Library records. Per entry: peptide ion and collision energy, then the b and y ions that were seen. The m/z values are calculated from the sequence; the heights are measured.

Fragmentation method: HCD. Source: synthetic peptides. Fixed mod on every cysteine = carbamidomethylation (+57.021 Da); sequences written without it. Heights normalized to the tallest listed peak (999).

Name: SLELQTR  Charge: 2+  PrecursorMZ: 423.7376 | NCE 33
    759.436, 21 <y6>
    646.352, 999 <y5>
    517.309, 424 <y4>
    404.225, 149 <y3>
    330.166, 39 <b3>
    276.167, 75 <y2>
    259.158, 3 <y4^2+>
    201.123, 226 <b2>
    175.119, 185 <y1>

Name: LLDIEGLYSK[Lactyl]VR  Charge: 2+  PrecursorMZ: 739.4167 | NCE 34
    1364.742, 24 <y11>
    1251.658, 647 <y10>
    1136.631, 252 <y9>
    1023.547, 902 <y8>
    894.504, 999 <y7>
    837.483, 153 <y6>
    724.399, 461 <y5>
    641.350, 31 <b6>
    561.336, 232 <y4>
    474.303, 48 <y3>
    455.286, 32 <b4>
    342.202, 819 <b3>
    274.187, 88 <y2>
    227.175, 270 <b2>
    175.119, 401 <y1>

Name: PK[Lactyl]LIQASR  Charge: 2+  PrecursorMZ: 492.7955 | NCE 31
    887.531, 359 <y7>
    810.472, 2 <b7>
    723.440, 15 <b6>
    687.415, 999 <y6>
    652.403, 38 <b5>
    574.331, 455 <y5>
    524.344, 19 <b4>
    461.247, 268 <y4>
    444.269, 13 <y7^2+>
    411.260, 231 <b3>
    333.188, 53 <y3>
    326.705, 14 <b5^2+>
    298.176, 632 <b2>
    262.151, 44 <y2>
    175.119, 824 <y1>

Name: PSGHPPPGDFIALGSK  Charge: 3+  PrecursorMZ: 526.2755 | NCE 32
    1198.647, 144 <y12>
    1101.594, 145 <y11>
    1004.541, 432 <y10>
    989.448, 223 <b10>
    907.488, 85 <y9>
    850.467, 128 <y8>
    842.379, 217 <b9>
    740.383, 131 <y15^2+>
    735.440, 79 <y7>
    727.352, 84 <b8>
    696.867, 18 <y14^2+>
    672.341, 25 <b14^2+>
    668.356, 94 <y13^2+>
    599.827, 391 <y12^2+>
    588.372, 185 <y6>
    587.288, 73 <b12^2+>
    573.278, 314 <b6>
    551.301, 867 <y11^2+>
    502.774, 271 <y10^2+>
    495.227, 96 <b10^2+>
    476.225, 294 <b5>
    475.287, 494 <y5>
    421.693, 68 <b9^2+>
    404.250, 443 <y4>
    379.172, 999 <b4>
    364.180, 51 <b8^2+>
    335.669, 17 <b7^2+>
    294.689, 33 <y6^2+>
    287.143, 86 <b6^2+>
    238.616, 311 <b5^2+>
    234.145, 330 <y2>
    185.092, 90 <b2>
    147.113, 694 <y1>

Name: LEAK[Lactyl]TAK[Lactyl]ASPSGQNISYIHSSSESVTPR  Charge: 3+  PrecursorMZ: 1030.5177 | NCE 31
    1804.882, 18 <y16>
    1562.781, 41 <y14>
    1449.697, 129 <y13>
    1424.210, 21 <y26^2+>
    1362.665, 41 <y12>
    1288.633, 313 <y24^2+>
    1266.117, 28 <b23^2+>
    1238.109, 157 <y23^2+>
    1228.642, 20 <b11>
    1202.591, 451 <y22^2+>
    1201.595, 58 <b22^2+>
    1199.601, 74 <y11>
    1102.533, 754 <y21^2+>
    1086.517, 290 <y10>
    1067.014, 460 <y20^2+>
    1044.557, 120 <b9>
    1023.498, 999 <y19^2+>
    974.972, 143 <y18^2+>
    957.525, 10 <b8>
    949.458, 111 <y9>
    931.456, 21 <y17^2+>
    886.488, 79 <b7>
    862.427, 62 <y8>
    838.916, 7 <y15^2+>
    820.928, 38 <b15^2+>
    781.894, 64 <y14^2+>
    775.394, 60 <y7>
    725.352, 54 <y13^2+>
    688.362, 23 <y6>
    686.372, 145 <b6>
    681.836, 49 <y12^2+>
    615.335, 84 <b5>
    600.304, 50 <y11^2+>
    559.320, 132 <y5>
    514.287, 162 <b4>
    479.266, 64 <b8^2+>
    314.171, 81 <b3>
    243.134, 193 <b2>
    175.119, 183 <y1>

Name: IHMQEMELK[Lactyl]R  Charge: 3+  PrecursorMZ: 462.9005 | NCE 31
    1012.459, 3 <b8>
    1005.503, 4 <y7>
    899.375, 45 <b7>
    877.445, 20 <y6>
    770.332, 168 <b6>
    748.402, 155 <y5>
    639.292, 627 <b5>
    637.305, 32 <y9^2+>
    617.362, 999 <y4>
    510.249, 216 <b4>
    488.319, 761 <y3>
    450.191, 43 <b7^2+>
    385.670, 18 <b6^2+>
    382.191, 200 <b3>
    375.235, 400 <y2>
    374.705, 5 <y5^2+>
    320.150, 42 <b5^2+>
    309.184, 12 <y4^2+>
    255.628, 18 <b4^2+>
    251.150, 350 <b2>
    244.663, 112 <y3^2+>
    188.121, 14 <y2^2+>
    175.119, 422 <y1>

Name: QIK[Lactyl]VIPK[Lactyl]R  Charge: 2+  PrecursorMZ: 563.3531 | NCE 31
    997.640, 14 <y7>
    951.587, 4 <b7>
    884.556, 640 <y6>
    751.471, 2 <b6>
    684.440, 809 <y5>
    654.419, 6 <b5>
    585.372, 639 <y4>
    541.334, 30 <b4>
    499.324, 21 <y7^2+>
    472.288, 999 <y3>
    442.782, 85 <y6^2+>
    442.266, 84 <b3>
    376.239, 7 <b6^2+>
    375.235, 13 <y2>
    293.190, 9 <y4^2+>
    242.150, 184 <b2>
    175.119, 250 <y1>

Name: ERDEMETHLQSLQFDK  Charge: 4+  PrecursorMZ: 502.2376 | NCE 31
    1115.584, 9 <y9>
    1028.410, 21 <b8>
    978.525, 110 <y8>
    891.351, 97 <b7>
    865.441, 109 <y7>
    790.304, 99 <b6>
    738.861, 41 <y12^2+>
    737.383, 145 <y6>
    678.796, 722 <b11^2+>
    673.341, 231 <y11^2+>
    650.351, 145 <y5>
    635.280, 731 <b10^2+>
    608.820, 297 <y10^2+>
    571.251, 376 <b9^2+>
    558.296, 418 <y9^2+>
    537.267, 740 <y4>
    530.221, 770 <b4>
    514.709, 537 <b8^2+>
    409.208, 936 <y3>
    395.655, 19 <b6^2+>
    331.134, 28 <b5^2+>
    325.679, 17 <y5^2+>
    269.137, 90 <y4^2+>
    265.614, 64 <b4^2+>
    262.140, 791 <y2>
    205.108, 49 <y3^2+>
    147.113, 999 <y1>

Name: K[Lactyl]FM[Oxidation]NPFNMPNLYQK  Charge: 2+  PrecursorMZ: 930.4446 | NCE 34
    1365.662, 125 <y11>
    1309.570, 68 <b10>
    1251.619, 572 <y10>
    1154.566, 65 <y9>
    1007.498, 153 <y8>
    893.455, 283 <y7>
    853.391, 134 <b6>
    762.414, 999 <y6>
    665.362, 76 <y5>
    609.270, 272 <b4>
    551.319, 154 <y4>
    495.227, 390 <b3>
    438.235, 284 <y3>
    348.192, 509 <b2>
    275.171, 195 <y2>
    147.113, 281 <y1>

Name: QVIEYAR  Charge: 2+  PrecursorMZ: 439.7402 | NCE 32
    750.414, 73 <y6>
    704.361, 4 <b6>
    651.346, 999 <y5>
    633.324, 14 <b5>
    538.262, 780 <y4>
    470.261, 2 <b4>
    409.219, 545 <y3>
    341.218, 18 <b3>
    326.177, 55 <y5^2+>
    246.156, 145 <y2>
    228.134, 122 <b2>
    175.119, 220 <y1>

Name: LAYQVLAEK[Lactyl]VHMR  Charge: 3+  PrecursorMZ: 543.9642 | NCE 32
    1154.635, 128 <y9>
    1055.567, 222 <y8>
    942.483, 326 <y7>
    888.483, 28 <b8>
    871.445, 330 <y6>
    758.901, 120 <y12^2+>
    742.403, 202 <y5>
    723.382, 45 <y11^2+>
    688.403, 12 <b6>
    641.850, 101 <y10^2+>
    577.821, 69 <y9^2+>
    575.319, 25 <b5>
    542.287, 293 <y4>
    528.287, 254 <y8^2+>
    476.250, 155 <b4>
    471.745, 180 <y7^2+>
    443.218, 275 <y3>
    436.226, 106 <y6^2+>
    348.192, 8 <b3>
    306.159, 156 <y2>
    222.113, 51 <y3^2+>
    185.128, 999 <b2>
    175.119, 293 <y1>

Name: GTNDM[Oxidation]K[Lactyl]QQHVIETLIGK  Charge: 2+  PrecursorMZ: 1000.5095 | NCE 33
    1469.669, 99 <b12>
    1340.626, 147 <b11>
    1265.721, 170 <y11>
    1227.542, 283 <b10>
    1128.474, 156 <b9>
    1009.604, 205 <y9>
    872.545, 92 <y8>
    773.477, 231 <y7>
    660.393, 90 <y6>
    614.275, 77 <b10^2+>
    531.350, 286 <y5>
    430.302, 199 <y4>
    317.218, 472 <y3>
    204.134, 999 <y2>
    147.113, 321 <y1>

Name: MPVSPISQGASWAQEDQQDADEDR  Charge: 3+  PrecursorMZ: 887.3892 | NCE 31
    1440.694, 70 <b14>
    1419.562, 136 <y12>
    1348.525, 182 <y11>
    1312.635, 129 <b13>
    1220.466, 414 <y10>
    1166.999, 53 <y21^2+>
    1091.424, 427 <y9>
    1055.519, 371 <b11>
    976.397, 506 <y8>
    968.487, 273 <b10>
    897.450, 206 <b9>
    848.338, 168 <y7>
    720.279, 590 <y6>
    710.285, 216 <y12^2+>
    625.338, 444 <b6>
    605.253, 724 <y5>
    534.215, 356 <y4>
    488.702, 59 <y8^2+>
    424.673, 12 <y7^2+>
    419.188, 713 <y3>
    415.201, 405 <b4>
    328.169, 511 <b3>
    303.130, 21 <y5^2+>
    290.146, 355 <y2>
    229.101, 270 <b2>
    175.119, 999 <y1>